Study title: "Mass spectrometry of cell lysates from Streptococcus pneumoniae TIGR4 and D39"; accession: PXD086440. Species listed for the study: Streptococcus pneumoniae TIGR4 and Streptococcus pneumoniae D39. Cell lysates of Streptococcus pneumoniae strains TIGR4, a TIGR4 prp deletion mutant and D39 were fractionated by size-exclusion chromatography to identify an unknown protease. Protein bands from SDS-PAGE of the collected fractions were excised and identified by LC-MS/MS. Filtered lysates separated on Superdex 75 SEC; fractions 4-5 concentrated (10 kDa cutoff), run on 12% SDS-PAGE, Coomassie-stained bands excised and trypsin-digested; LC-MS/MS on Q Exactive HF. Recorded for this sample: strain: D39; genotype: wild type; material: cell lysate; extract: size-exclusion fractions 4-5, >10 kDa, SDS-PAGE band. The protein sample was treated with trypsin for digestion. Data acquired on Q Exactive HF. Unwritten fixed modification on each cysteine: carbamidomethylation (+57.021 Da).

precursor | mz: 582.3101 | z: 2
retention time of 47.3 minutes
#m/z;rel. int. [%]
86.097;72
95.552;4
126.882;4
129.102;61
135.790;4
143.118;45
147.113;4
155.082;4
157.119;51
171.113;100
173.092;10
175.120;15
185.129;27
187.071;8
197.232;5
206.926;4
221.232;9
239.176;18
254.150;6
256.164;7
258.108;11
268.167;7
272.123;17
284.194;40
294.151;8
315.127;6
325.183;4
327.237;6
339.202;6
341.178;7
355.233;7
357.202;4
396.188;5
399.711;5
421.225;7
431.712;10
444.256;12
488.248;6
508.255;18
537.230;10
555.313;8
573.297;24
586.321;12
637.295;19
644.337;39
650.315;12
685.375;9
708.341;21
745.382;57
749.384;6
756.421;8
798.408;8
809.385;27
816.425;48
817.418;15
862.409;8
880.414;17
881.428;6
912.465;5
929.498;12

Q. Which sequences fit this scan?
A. VALATAESVM(+15.99)R
Estimated confidence: 0.99
Competing matches: n/a

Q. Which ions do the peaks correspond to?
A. Imm-L/I = 86.10; a2 = 143.12; int(AT-H2O) = 155.08; b2 = 171.11; int(AT) = 173.09; y1 = 175.12; int(AL) = 185.13; int(ALA) = 256.16; b3 = 284.19; a4 = 327.24; b4 = 355.23; y7-H2O++ = 396.19; y3 = 421.23; y8-H2O++ = 431.71; y4-CH4SO = 444.26; y9-H2O++ = 488.25; y4 = 508.26; precursor-H2O++ = 573.30; y5 = 637.30; y6-CH4SO = 644.34; y6 = 708.34; y7-CH4SO = 745.38; y7 = 809.39; y8-CH4SO = 816.43; y8-H2O = 862.41; y8 = 880.41